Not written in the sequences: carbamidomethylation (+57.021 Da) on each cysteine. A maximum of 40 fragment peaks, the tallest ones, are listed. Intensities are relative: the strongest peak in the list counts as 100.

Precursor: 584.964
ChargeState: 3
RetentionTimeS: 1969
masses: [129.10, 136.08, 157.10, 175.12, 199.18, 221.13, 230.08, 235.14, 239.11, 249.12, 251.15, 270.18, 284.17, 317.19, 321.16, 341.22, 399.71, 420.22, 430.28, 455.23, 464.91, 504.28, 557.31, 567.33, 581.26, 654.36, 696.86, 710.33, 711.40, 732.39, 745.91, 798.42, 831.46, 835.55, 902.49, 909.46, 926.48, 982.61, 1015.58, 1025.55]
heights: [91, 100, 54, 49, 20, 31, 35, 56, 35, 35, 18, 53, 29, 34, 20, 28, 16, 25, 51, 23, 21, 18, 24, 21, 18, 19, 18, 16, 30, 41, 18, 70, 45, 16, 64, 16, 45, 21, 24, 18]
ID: (carb)-N(deam)AIHTFVQSGSHLAAR (confident)
Chemical formula: C75H117N25O24 | Backbone bonds with an ion: 10 of 15 | Taxon: Homo sapiens | Residues whose order the peaks leave open: N1-A2, I3-T5, S9-G10
Interpreted peaks:
* 175.12 = y1
* 230.08 = b2
* 284.17 = y5^2
* 317.19 = y3
* 399.71 = y8^2
* 430.28 = y4
* 455.23 = y9-17^2
* 504.28 = y10-18^2
* 567.33 = y5
* 581.26 = b5
* 654.36 = y6
* 696.86 = y13-18^2
* 710.33 = b6-18
* 798.42 = y8
* 909.46 = y9-17
* 926.48 = y9
* 1025.55 = y10

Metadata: The specimen is from Homo sapiens. Sample conditions: material: lung tissue; clinical group: adjacent non-tumor lung; method: label-free LC-MS/MS, Q Exactive, basic reversed-phase fractionation; fraction: bRPLC fraction 03. The proteins had been digested by trypsin. Fragmented by HCD.